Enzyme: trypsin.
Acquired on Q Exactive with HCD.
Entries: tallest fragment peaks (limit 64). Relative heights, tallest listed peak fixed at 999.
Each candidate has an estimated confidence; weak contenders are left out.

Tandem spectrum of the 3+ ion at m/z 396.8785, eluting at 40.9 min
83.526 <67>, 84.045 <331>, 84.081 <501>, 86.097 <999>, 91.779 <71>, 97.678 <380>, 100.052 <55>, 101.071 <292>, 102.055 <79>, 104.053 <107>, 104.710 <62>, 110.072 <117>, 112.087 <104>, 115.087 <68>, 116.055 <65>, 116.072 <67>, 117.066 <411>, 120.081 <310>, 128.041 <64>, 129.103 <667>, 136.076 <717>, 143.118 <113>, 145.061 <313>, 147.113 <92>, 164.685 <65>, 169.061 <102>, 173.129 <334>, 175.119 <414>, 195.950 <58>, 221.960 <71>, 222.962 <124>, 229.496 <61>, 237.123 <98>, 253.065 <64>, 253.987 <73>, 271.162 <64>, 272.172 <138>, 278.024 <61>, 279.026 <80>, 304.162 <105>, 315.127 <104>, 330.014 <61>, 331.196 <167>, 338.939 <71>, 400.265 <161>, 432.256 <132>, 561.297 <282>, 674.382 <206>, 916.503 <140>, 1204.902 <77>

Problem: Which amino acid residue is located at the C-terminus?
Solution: Arginine, R.

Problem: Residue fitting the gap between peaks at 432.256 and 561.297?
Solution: gap=129.041; residue=glutamate (E); residue mass=129.043

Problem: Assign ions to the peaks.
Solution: 175.119 -> y1 +R, 304.162 -> y2 +E, 432.256 -> y3 +K, 561.297 -> y4 +E, 674.382 -> y5 +L, 916.503 -> y7 +EL, 145.061 -> b2 +SG, 117.066 -> a2, 315.127 -> int GQE, 84.045 -> immonium E-H2O, 84.081 -> immonium K-NH3, 86.097 -> immonium L/I, 101.071 -> immonium Q, 102.055 -> immonium E, 112.087 -> immonium R-NH3

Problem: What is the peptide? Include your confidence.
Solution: SGQELLEKER
Confidence: secure

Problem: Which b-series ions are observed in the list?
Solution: b2.

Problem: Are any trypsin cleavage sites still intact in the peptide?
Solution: 1 missed, following K8.